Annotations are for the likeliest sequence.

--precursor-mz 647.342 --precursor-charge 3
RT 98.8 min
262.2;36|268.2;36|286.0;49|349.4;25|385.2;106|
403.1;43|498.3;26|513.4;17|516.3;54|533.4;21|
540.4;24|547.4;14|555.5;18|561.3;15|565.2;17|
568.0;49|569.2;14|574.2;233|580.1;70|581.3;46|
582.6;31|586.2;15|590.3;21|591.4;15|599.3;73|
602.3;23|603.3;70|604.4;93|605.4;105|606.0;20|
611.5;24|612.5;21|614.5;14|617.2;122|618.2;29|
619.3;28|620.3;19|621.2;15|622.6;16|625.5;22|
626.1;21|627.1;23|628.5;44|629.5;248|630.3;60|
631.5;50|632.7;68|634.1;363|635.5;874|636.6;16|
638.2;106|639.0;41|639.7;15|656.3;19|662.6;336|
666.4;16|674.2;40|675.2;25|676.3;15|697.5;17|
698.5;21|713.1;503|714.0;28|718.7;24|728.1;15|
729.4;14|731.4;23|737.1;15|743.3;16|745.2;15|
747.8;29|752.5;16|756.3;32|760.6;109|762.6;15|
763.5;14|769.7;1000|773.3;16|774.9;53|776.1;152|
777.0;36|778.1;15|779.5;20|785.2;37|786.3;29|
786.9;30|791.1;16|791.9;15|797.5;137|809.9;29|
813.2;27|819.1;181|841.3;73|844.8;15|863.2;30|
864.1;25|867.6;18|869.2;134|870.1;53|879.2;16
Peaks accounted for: [(385.2, "b4-H2O"), (403.1, "b4"), (516.3, "b5"), (574.2, "y16-H2O³⁺"), (605.4, "y10²⁺"), (617.2, "b6"), (618.2, "b6 isotope"), (634.1, "y11²⁺"), (662.6, "y12²⁺"), (674.2, "b7"), (713.1, "y13²⁺"), (731.4, "b8"), (760.6, "y14-H2O²⁺"), (769.7, "y14²⁺"), (819.1, "y15²⁺"), (869.2, "y16²⁺")]
Top candidate: DSTVLTGGPNWDVPLGRR
Posterior probability: 0.90
Molecular formula: C84H134N26O27 | Theoretical neutral mass: 1938.9912 Da | Intensity explained: 47% | Protein match: Peroxidase (KIW84_024571, A0A9D4YJN4) | Organism: Pisum sativum | Observed mass: 1939.004 Da | Residues whose order the peaks leave open: D1-S2, P9-R18

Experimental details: This one is from Lathyrus oleraceus. Sample details: strain: k-8274 (cv. Vendevil, highly responsive); material: root; treatment: Rhizobium leguminosarum bv. viciae RCAM 1026 + arbuscular mycorrhizal fungi; time: 4 weeks growth; medium: non-sterile soil. Protease used: trypsin. Instrument: LTQ Orbitrap (fragmentation by CID). MS2 resolution: low (0.5 m/z tolerance).